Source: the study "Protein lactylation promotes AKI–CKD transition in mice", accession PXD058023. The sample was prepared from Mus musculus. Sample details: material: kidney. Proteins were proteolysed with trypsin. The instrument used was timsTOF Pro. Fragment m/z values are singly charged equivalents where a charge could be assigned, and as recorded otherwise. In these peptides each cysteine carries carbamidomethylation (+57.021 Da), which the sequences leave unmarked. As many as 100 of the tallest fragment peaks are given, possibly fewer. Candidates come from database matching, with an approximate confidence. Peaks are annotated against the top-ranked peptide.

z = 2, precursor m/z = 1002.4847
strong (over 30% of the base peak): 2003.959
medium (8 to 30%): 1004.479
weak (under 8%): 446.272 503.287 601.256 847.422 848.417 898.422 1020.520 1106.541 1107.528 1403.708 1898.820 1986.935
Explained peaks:
y4: 446.27
y5 +G: 503.29
y8 +EQS: 847.42
y11 +SAT: 1106.54
y13 +PK(+72.02): 1403.71
b6: 601.26
b8 +PK(+72.02): 898.42
prec: 2003.96
Interpretation: ATAQDNPK(+72.02)SATEQSGTGIR
Confidence: about even, 40%
Could also be: another sequence or form - about even, 60%